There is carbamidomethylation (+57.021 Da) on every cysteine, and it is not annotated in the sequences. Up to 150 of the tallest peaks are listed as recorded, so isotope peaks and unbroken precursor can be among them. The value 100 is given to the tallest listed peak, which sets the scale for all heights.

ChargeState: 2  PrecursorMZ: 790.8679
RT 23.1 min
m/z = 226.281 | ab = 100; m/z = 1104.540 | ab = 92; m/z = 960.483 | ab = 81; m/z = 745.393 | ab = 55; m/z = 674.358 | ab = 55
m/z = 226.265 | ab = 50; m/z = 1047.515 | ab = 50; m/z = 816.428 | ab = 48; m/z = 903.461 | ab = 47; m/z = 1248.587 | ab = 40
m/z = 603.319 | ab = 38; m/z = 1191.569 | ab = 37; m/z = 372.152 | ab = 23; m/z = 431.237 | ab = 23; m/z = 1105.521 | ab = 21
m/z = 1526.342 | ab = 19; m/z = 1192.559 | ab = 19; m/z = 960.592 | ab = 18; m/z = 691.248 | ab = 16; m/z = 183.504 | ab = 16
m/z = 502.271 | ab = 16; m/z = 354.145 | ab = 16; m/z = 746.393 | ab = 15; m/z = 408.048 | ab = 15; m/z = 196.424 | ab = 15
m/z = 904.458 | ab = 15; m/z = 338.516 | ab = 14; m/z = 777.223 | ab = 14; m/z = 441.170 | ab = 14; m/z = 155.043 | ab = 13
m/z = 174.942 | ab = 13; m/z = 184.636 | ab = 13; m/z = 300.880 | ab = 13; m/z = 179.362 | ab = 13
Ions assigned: 431.237 y5, 502.271 y6, 603.319 y7, 674.358 y8, 745.393 y9, 816.428 y10, 903.461 y11, 960.483 y12, 1047.515 y13, 1104.540 y14, 1191.569 y15, 1248.587 y16, 372.152 b5-18, 746.393 y9 13C, 904.458 y11 13C
Hits:
1) TSGSGSGSGSAAATAGAGAR (prob. 0.99)
Monoisotopic mass: 1579.7186 Da | Cleavages seen: 12 of 19 | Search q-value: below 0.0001 | Measured neutral mass: 1579.721 Da

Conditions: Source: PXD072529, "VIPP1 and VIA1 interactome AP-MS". The study's record names Synechocystis sp. PCC 6803 and Chlamydomonas reinhardtii. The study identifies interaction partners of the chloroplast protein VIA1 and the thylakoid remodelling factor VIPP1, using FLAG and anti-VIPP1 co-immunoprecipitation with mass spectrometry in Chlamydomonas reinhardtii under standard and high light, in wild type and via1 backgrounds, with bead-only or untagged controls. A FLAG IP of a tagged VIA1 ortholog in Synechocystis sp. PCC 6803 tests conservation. Conditions of this sample: extract: co-immunoprecipitation eluate, in-gel trypsin digest. Protein digestion was performed with trypsin. Precursor fragmentation: HCD.